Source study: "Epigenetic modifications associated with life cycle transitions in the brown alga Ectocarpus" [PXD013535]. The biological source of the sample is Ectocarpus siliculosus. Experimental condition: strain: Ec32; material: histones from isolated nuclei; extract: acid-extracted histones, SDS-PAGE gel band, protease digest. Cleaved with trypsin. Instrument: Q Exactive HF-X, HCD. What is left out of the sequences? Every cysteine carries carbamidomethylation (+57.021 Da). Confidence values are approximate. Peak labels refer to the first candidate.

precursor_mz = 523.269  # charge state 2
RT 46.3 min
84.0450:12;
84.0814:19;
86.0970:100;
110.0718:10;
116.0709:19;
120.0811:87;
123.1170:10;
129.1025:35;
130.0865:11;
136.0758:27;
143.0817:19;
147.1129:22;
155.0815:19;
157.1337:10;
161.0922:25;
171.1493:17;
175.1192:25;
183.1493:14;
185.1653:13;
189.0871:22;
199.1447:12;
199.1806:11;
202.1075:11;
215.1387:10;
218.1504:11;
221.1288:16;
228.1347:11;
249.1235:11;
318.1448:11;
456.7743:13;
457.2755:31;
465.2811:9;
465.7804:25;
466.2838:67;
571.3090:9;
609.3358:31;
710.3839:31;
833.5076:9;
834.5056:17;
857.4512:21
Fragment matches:
- 175.1192: y1
- 609.3358: y5
- 710.3839: y6
- 857.4512: y7
- 189.0871: b2
- 318.1448: b3-H2O
- 161.0922: a2
- 215.1387: int IT
- 221.1288: int TF-CO
- 249.1235: int TF
- 86.0970: imm(L/I)
- 120.0811: imm(F)
- 136.0758: imm(Y)
Top candidate: STFTGYITR
Confidence: very high, 99%
Formula: C47H72N12O15 | Explained intensity: 47% | Cleavages seen: 4 of 8 | Taxon: Ectocarpus siliculosus | Stretches of unproven order: S1-T2, G5-T8